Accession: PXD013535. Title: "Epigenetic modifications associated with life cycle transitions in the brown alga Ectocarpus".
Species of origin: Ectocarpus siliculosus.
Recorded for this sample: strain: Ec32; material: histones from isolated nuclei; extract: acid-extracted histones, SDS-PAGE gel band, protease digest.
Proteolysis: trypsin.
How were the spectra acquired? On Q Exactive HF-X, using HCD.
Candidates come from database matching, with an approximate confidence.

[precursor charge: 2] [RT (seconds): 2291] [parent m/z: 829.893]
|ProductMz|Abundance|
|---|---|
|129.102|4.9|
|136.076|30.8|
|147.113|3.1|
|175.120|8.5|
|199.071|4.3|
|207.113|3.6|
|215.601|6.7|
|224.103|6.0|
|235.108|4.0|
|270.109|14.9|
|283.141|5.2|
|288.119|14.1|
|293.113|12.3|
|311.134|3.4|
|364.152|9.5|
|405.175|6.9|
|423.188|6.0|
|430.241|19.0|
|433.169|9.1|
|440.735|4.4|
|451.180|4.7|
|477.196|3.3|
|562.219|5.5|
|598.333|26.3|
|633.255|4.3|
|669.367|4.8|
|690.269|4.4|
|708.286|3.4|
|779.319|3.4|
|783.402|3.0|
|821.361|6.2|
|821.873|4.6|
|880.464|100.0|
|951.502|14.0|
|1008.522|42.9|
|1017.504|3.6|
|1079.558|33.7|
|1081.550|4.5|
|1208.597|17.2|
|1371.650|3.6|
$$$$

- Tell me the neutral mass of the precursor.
  Take the m/z, subtract 1.00728, multiply what remains by 2, and you get 1657.771 Da.

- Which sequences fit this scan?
  ESAYEAGAPNAPAPGTR
Est. probability: 99%

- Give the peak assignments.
  Y immonium at 136.076; y1 at 175.120; b2-H2O at 199.071; internal AY-CO at 207.113; internal AY at 235.108; b3-H2O at 270.109; internal APN at 283.141; b3 at 288.119; internal YE at 293.113; internal AYE at 364.152; a4 at 423.188; y4 at 430.241; b4-H2O at 433.169; y9^2 at 440.735; b4 at 451.180; b5-H2O at 562.219; y6 at 598.333; b6-H2O at 633.255; y7 at 669.367; b7-H2O at 690.269; b7 at 708.286; b8 at 779.319; y8 at 783.402; y9 at 880.464; y10 at 951.502; y11 at 1008.522; y12 at 1079.558; y13 at 1208.597; y14 at 1371.650

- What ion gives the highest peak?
  The peak at m/z 880.464 is y9: the last 9 residues (PNAPAPGTR), charge 1+.

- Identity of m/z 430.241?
  m/z 430.241 corresponds to y4, i.e. the last 4 residues (PGTR), charge 1+.

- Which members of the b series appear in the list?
  b3, b4, b7 and b8.

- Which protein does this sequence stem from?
  N-acetyltransferase domain-containing protein (Esi_0133_0004, D7FJC5), residues 169 to 185.